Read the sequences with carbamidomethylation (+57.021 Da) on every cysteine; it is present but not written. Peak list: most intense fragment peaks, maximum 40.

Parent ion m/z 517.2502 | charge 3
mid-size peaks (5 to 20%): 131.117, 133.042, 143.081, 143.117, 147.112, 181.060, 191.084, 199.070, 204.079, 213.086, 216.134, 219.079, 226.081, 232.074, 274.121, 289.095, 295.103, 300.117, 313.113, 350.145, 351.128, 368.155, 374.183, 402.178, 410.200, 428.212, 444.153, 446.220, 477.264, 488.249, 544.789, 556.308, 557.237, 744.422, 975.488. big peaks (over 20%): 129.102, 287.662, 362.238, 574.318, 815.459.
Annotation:
* 147.112 = y1 +K
* 362.238 = y3 +SK
* 477.264 = y4 +D
* 574.318 = y5 +P
* 287.662 = y5^2+
* 744.422 = y7 +GI
* 815.459 = y8 +A
* 975.488 = y9 +C
* 488.249 = y9^2+
* 544.789 = y10^2+ +L
* 129.102 = y1-H2O
* 556.308 = y5-H2O
* 226.081 = b2-H2O
* 313.113 = b3-H2O
* 444.153 = b4-H2O
* 557.237 = b5-H2O
* 191.084 = int. SM-CO
* 204.079 = int. CA-CO
* 213.086 = int. PD
* 216.134 = int. SK
* 219.079 = int. SM
* 232.074 = int. CA
* 274.121 = int. LC
* 289.095 = int. CAG
* 300.117 = int. PDS
* 402.178 = int. LCAG
* 428.212 = int. PDSK
* 133.042 = imm C(cam)
First choice: ENSMLCAGIPDSKK
Assignment confidence: very high
Next best: -
Chemical formula: C63H108N18O23S2; Calculated mass: 1548.7276 Da; Matched intensity: 82%; Cleavages seen: 8 of 13; Protein match: Kallikrein-7 (KLK7, P49862); Location: 185-198; Measured neutral mass: 1548.729 Da; Stretches of unproven order: E1-M4, G8-I9, S12-K13

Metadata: Material from Homo sapiens was analysed. Fragmentation by HCD.